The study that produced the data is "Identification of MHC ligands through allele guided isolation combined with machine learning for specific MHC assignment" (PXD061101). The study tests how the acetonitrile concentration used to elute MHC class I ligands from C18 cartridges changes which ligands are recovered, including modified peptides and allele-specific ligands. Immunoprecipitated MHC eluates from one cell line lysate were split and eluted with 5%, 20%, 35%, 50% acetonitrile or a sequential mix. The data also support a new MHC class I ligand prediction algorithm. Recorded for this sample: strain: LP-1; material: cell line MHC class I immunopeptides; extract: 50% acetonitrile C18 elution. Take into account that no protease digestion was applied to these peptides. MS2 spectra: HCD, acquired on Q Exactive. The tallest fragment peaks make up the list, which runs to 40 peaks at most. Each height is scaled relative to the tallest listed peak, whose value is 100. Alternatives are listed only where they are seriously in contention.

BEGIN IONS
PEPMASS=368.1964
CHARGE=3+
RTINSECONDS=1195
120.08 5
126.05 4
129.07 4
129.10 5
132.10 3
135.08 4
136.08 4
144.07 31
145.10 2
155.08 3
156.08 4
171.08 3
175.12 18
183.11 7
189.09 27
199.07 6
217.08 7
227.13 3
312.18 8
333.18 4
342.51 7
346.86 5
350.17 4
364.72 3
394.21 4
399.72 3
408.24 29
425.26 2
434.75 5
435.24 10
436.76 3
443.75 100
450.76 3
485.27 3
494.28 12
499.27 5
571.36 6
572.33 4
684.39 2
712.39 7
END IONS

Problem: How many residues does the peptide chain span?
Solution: 9 residues in total.

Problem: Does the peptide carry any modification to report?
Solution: No, nothing to report.

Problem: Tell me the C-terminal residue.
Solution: Arginine [R].

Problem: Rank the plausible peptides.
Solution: DTASRFLHR
Posterior probability: 0.99

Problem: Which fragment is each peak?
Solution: 443.75 is y7 2+ | 408.24 is y6 2+ | 189.09 is a2 | 175.12 is y1 | 494.28 is y8 2+ | 435.24 is y7-NH3 2+ | 312.18 is y2 | 217.08 is b2 | 199.07 is b2-H2O | 434.75 is y7-H2O 2+ | 120.08 is imm. F | 572.33 is y4 | 485.27 is y8-H2O 2+ | 399.72 is y6-NH3 2+ | 364.72 is y5 2+ | 425.26 is y3

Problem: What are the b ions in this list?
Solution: b2.

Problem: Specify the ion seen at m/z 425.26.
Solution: Ion: y3. m/z: 425.26. Corresponds to the last 3 residues (LHR), charge 1+.

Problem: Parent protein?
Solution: Multiple epidermal growth factor-like domains protein 8 (MEGF8, Q7Z7M0), residues 1502 to 1510.